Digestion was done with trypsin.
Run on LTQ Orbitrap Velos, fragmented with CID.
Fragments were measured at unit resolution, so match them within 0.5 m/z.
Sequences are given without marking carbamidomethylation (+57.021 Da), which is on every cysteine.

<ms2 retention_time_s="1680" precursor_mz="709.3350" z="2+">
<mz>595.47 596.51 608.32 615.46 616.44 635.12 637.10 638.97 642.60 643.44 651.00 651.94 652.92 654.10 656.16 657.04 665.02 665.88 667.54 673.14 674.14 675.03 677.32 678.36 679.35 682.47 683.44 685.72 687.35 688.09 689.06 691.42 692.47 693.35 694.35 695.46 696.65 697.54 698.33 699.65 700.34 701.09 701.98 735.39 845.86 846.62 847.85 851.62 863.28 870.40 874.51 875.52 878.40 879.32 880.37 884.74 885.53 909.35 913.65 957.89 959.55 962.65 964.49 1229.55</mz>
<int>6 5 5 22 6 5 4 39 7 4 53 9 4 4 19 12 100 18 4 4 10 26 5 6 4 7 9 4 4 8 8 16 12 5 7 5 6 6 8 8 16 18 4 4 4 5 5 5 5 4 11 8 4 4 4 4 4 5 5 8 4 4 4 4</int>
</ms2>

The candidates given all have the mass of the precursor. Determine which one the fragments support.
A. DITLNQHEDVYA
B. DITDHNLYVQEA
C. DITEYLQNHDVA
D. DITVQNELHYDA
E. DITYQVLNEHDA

It is C, DITEYLQNHDVA.

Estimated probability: 95%
Fragment ions: y_6 683.44, b_6 735.39, b_7 863.28, b_10 1229.55, b_10(2+) 615.46, b_11(2+) 665.02, parent-H2O(2+) 700.34